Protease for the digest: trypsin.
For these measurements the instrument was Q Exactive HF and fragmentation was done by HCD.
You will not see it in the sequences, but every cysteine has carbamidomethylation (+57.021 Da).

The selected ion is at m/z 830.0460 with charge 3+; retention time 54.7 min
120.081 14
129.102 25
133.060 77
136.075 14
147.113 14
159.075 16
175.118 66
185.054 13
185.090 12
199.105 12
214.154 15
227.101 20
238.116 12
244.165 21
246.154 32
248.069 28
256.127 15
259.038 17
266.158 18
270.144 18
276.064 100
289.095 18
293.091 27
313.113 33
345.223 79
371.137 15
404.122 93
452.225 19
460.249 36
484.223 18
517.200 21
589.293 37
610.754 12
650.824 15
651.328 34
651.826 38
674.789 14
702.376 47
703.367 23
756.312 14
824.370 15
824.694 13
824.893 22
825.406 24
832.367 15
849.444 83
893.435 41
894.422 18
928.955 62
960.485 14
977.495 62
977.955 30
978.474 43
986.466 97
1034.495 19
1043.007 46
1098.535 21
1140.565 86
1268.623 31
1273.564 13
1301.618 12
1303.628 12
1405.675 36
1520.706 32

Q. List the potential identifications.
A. {"DCQLN[Deamidated]AHKDHQYQFLEDAVR": "confident"}

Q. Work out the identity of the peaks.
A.
  175.118 y1
  345.223 y3
  460.249 y4
  589.293 y5
  702.376 y6
  849.444 y7
  977.495 y8
  1140.565 y9
  1268.623 y10
  1405.675 y11
  1520.706 y12
  893.435 y14(2+)
  928.955 y15(2+)
  986.466 y16(2+)
  1043.007 y17(2+)
  276.064 b2
  404.122 b3
  517.200 b4
  610.754 b10(2+)
  674.789 b11(2+)
  756.312 b12(2+)
  977.955 y16-NH3(2+)
  1034.495 y17-NH3(2+)
  248.069 a2
  824.370 prec-NH3(3+)
  289.095 internal CQ
  452.225 internal N[Deamidated]AHK
  120.081 imm(F)
  136.075 imm(Y)